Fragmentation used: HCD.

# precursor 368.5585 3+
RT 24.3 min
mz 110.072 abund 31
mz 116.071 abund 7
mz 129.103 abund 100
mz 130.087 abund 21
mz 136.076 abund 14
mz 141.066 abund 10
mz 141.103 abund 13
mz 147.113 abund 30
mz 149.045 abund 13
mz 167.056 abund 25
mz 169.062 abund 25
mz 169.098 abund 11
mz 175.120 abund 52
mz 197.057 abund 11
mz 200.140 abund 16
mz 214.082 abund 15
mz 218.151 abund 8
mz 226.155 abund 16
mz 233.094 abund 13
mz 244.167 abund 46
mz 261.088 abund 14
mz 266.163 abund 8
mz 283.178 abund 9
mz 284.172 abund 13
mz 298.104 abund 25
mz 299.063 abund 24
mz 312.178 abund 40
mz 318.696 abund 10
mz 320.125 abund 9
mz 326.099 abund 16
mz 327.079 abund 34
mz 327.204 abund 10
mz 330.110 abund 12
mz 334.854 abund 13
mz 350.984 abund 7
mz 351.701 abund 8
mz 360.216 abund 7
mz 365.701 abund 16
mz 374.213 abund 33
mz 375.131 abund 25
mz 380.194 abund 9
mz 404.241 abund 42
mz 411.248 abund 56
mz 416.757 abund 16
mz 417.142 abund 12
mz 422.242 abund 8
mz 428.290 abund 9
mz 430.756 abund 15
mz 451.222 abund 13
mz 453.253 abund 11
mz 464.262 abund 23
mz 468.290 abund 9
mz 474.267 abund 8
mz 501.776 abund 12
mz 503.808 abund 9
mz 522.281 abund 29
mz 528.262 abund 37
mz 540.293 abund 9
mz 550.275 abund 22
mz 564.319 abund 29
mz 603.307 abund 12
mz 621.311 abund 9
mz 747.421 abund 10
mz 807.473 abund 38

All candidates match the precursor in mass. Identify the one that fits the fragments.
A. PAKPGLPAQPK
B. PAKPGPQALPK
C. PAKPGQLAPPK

The answer is B, PAKPGPQALPK.

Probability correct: 99%
Fragment ions: y1-H2O (129.103) | y1-NH3 (130.087) | a2 (141.103) | y1 (147.113) | b2 (169.098) | y2-H2O (226.155) | y2 (244.167) | int. KPG (283.178) | y6 2+ (327.204) | b8-NH3 2+ (365.701) | b8 2+ (374.213) | int. PGPQ (380.194) | y8 2+ (404.241) | b9-NH3 2+ (422.242) | y4 (428.290) | b9 2+ (430.756) | y9 2+ (468.290) | y10 2+ (503.808) | int. PGPQAL (564.319) | b8 (747.421) | y8 (807.473)